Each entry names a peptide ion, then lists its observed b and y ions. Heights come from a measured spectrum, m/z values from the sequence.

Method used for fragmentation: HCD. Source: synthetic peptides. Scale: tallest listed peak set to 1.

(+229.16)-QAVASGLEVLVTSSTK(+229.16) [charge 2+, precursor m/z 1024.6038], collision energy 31
358.229 0.54 <b1>
376.276 0.31 <y1>
429.266 0.59 <b2>
477.323 0.24 <y2>
528.334 1.00 <b3>
564.355 0.28 <y3>
599.371 0.79 <b4>
651.387 0.43 <y4>
686.403 0.50 <b5>
743.425 0.24 <b6>
752.435 0.93 <y5>
851.504 0.64 <y6>
856.509 0.42 <b7>
964.588 0.84 <y7>
985.552 0.76 <b8>
1063.656 0.52 <y8>
1084.620 0.82 <b9>
1192.699 0.55 <y9>
1197.704 0.68 <b10>
1296.772 0.63 <b11>
1305.783 0.18 <y10>
1362.804 0.51 <y11>
1397.820 0.27 <b12>
1449.836 0.79 <y12>
1484.852 0.05 <b13>
1520.873 0.97 <y13>
1571.884 0.04 <b14>
1619.942 0.34 <y14>
1672.932 0.09 <b15>
1690.979 0.46 <y15>

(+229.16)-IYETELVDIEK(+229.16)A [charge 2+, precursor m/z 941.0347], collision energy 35
343.254 1.00 <b1>
447.313 0.65 <y2>
506.318 0.44 <b2>
576.355 0.49 <y3>
635.360 0.51 <b3>
689.440 0.80 <y4>
736.408 0.27 <b4>
804.466 0.58 <y5>
865.450 0.65 <b5>
896.511 0.48 <b11++>
903.535 0.48 <y6>
978.535 0.50 <b6>
1016.619 0.24 <y7>
1077.603 0.32 <b7>
1145.661 0.16 <y8>
1192.630 0.69 <b8>
1246.709 0.25 <y9>
1305.714 0.14 <b9>
1538.815 0.34 <y11>

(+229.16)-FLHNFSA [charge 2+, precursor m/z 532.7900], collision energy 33
177.087 0.03 <y2>
324.155 0.01 <y3>
371.216 1.00 <b4++>
377.239 0.06 <b1>
444.750 0.17 <b5++>
488.266 0.08 <b6++>
490.323 0.27 <b2>
627.382 0.21 <b3>
741.424 0.06 <b4>

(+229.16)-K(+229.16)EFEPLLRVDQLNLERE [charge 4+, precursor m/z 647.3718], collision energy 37
148.060 0.05 <y1>
294.218 0.08 <b1++>
304.162 0.19 <y2>
358.739 0.28 <b2++>
432.273 0.12 <b3++>
433.204 0.04 <y3>
491.306 0.11 <b8+++>
496.794 0.57 <b4++>
545.321 0.14 <b5++>
546.288 0.05 <y4>
562.671 1.00 <b10+++>
587.428 0.02 <b1>
601.863 0.41 <b6++>
605.357 0.17 <b11+++>
643.052 0.04 <b12+++>
658.405 0.13 <b7++>
660.331 0.14 <y5>
681.066 0.27 <b13+++>
692.881 0.02 <y11++>
718.761 0.06 <b14+++>
761.775 0.09 <b15+++>
773.415 0.11 <y6>
797.949 0.29 <y13++>
843.503 0.02 <b10++>
862.471 0.03 <y14++>
901.474 0.30 <y7>
907.532 0.02 <b11++>
936.005 0.06 <y15++>
964.074 0.02 <b12++>
992.582 0.03 <b4>
1000.526 0.05 <y16++>
1016.501 0.06 <y8>
1021.096 0.04 <b13++>
1115.569 0.06 <y9>

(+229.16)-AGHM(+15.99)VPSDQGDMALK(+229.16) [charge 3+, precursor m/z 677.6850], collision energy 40
248.147 0.62 <b3++>
301.207 0.08 <b1>
321.665 0.48 <b4++>
358.229 0.27 <b2>
371.199 0.06 <b5++>
376.276 0.70 <y1>
489.360 0.44 <y2>
495.288 1.00 <b3>
520.755 0.03 <b8++>
560.397 0.36 <y3>
613.295 0.01 <b10++>
642.323 0.24 <b4>
670.809 0.02 <b11++>
691.437 0.18 <y4>
741.392 0.11 <b5>
806.464 0.06 <y5>
863.486 0.12 <y6>
991.544 0.02 <y7>
1106.571 0.02 <y8>
1193.603 0.03 <y9>
1290.656 0.03 <y10>

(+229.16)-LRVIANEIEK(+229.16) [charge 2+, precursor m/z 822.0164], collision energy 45
343.254 0.42 <b1>
376.276 1.00 <y1>
499.355 0.35 <b2>
505.318 0.27 <y2>
513.319 0.09 <b7++>
598.424 0.07 <b3>
618.402 0.15 <y3>
711.508 0.06 <b4>
747.445 0.05 <y4>
782.545 0.13 <b5>
861.488 0.06 <y5>
896.588 0.14 <b6>
932.525 0.13 <y6>
1025.630 0.23 <b7>
1144.677 0.04 <y8>
1267.757 0.09 <b9>

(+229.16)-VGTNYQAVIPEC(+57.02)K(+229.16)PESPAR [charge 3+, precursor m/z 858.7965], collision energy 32
175.119 0.11 <y1>
329.239 0.14 <b1>
343.209 0.04 <y3>
430.241 0.21 <y4>
487.308 0.07 <b3>
587.316 0.18 <y8++>
601.351 0.29 <b4>
656.336 0.18 <y6>
700.364 0.89 <y10++>
756.906 0.21 <y11++>
764.414 0.18 <b5>
806.440 0.07 <y12++>
841.958 0.07 <y13++>
892.473 0.18 <b6>
905.988 0.04 <y14++>
960.027 0.14 <b13++>
963.510 0.46 <b7>
987.519 0.07 <y15++>
1044.541 0.04 <y16++>
1062.578 0.46 <b8>
1073.074 0.14 <b15++>
1116.590 0.04 <b16++>
1123.575 0.14 <y18++>
1173.625 0.18 <y8>
1175.662 0.29 <b9>
1200.635 0.11 <b18++>
1302.667 0.04 <y9>
1399.720 1.00 <y10>
1512.804 0.11 <y11>